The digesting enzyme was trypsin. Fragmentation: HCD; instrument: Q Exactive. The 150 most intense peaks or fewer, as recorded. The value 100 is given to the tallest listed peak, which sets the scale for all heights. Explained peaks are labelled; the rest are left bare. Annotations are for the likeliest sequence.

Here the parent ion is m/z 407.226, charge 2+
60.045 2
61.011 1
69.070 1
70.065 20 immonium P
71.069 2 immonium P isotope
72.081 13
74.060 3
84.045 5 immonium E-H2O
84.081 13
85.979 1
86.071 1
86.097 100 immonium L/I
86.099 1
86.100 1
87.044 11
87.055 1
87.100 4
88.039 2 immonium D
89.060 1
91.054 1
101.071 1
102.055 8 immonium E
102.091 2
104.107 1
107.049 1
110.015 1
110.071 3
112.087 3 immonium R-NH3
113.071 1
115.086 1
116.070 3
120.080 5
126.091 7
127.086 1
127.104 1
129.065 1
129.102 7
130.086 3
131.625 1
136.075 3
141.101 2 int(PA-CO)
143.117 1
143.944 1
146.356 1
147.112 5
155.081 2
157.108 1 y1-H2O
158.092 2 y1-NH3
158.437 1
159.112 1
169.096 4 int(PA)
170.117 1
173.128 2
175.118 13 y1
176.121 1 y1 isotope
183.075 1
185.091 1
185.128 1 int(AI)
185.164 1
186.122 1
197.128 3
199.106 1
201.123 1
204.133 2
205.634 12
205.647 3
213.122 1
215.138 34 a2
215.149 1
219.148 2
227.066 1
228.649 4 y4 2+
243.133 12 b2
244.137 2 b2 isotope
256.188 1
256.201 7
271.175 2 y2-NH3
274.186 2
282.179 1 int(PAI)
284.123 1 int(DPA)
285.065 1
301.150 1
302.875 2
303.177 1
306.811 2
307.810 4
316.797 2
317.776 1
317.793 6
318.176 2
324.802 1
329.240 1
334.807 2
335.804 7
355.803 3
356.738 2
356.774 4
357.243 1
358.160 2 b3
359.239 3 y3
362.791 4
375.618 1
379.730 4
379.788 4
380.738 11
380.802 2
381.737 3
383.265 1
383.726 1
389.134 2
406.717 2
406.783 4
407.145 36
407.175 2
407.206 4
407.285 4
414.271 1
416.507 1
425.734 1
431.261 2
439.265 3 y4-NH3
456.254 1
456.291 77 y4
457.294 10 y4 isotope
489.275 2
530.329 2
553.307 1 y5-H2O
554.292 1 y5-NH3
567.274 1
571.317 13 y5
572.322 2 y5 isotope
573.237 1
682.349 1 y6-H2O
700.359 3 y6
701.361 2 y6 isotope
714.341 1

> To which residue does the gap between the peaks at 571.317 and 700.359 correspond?
A gap of 129.042 fits glutamate (E), residue mass 129.043.

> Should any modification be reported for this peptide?
None.

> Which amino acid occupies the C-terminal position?
Arginine (R).

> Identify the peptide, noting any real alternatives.
LEDPAIR
Confidence: secure
Could also be: n/a

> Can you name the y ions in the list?
y1, y3, y4, y5 and y6.

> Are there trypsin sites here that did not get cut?
Count: 0.

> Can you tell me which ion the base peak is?
The signal at m/z 86.097 corresponds to immonium L/I, namely the immonium ion of leucine or isoleucine.

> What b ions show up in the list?
b2 and b3.